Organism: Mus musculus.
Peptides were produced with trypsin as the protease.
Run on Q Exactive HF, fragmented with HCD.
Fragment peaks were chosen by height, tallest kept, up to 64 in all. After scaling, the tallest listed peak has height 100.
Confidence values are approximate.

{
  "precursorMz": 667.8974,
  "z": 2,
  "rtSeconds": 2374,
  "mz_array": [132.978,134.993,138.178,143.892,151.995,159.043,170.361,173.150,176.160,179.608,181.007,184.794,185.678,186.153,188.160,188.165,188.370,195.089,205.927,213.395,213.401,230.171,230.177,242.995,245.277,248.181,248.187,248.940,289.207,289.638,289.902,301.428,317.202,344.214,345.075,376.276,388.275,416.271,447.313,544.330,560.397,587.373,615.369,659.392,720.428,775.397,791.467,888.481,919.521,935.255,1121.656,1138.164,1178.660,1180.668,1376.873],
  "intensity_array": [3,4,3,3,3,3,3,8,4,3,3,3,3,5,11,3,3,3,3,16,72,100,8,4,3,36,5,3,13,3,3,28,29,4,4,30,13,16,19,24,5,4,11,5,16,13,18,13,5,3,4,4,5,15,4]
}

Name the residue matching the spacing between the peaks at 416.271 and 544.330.
Difference 128.059, in line with glutamine (Q) (residue mass 128.059).

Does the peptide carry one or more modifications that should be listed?
Yes. Present: a TMT 6/10/11-plex tag on the N-terminus, carbamidomethylation on C5 and a TMT 6/10/11-plex tag on K8.

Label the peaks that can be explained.
230.17  cleaved tag
289.21  a1
317.20  b1
376.28  y1
388.28  a2
416.27  b2
447.31  y2
544.33  b3
560.40  y3
587.37  a4
615.37  b4
720.43  y4
775.40  b5
791.47  y5
888.48  b6
919.52  y6

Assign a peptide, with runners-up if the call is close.
(tmt)-SVQAC(cam)LAK(tmt)
Estimated probability: 99%

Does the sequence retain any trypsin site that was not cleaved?
No missed sites.

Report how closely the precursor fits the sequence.
The theoretical m/z is 667.8970, which gives an error of +0.7 ppm.

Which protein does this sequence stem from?
DmX-like protein 2 (Dmxl2, Q8BPN8), residues 917 to 924.